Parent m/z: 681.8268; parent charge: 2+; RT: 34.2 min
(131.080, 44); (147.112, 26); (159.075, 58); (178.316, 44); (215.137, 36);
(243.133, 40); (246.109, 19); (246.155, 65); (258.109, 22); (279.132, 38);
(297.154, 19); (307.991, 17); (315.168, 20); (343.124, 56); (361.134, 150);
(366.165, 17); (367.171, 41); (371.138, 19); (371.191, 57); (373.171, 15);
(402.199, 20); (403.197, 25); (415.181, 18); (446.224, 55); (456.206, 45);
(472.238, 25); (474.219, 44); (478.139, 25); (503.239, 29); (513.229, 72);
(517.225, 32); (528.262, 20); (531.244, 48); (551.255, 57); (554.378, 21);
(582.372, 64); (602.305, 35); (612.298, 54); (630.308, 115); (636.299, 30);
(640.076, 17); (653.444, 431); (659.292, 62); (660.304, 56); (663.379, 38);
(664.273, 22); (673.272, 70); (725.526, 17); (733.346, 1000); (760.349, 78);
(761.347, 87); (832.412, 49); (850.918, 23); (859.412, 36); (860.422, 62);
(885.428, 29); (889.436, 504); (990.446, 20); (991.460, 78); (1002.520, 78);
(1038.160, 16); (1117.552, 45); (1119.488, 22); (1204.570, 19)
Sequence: SASDIGVPSSTDAR
Certainty: 99%
Modified residues: none; Monoisotopic mass: 1361.6423 Da; Mass error: -2.4 ppm; Intensity explained: 59%; Bond coverage: 8 of 13; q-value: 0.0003; Observed mass: 1361.639 Da
Fragment ions: 131.080 (a2+), 159.075 (b2+), 246.109 (b3+), 246.155 (y2+), 343.124 (b4-H2O+), 361.134 (b4+), 367.171 (y7++), 371.191 (internal VPSS), 373.171 (internal SDIG), 446.224 (a5+), 456.206 (b5-H2O+), 474.219 (b5+), 513.229 (b6-H2O+), 531.244 (b6+), 612.298 (b7-H2O+), 630.308 (b7+), 636.299 (y6+), 733.346 (y7+), 832.412 (y8+), 889.436 (y9+), 1002.520 (y10+), 1117.552 (y11+), 1204.570 (y12+)

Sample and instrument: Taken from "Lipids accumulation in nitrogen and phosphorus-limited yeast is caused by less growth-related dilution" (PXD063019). Organisms in this study: Yarrowia lipolytica and Rhodotorula toruloides. The sample: strain: IFO0880; material: cells; method: label-free data-dependent acquisition, Orbitrap Fusion Lumos. Proteolysis was carried out with trypsin. Note that fragmentation was by HCD.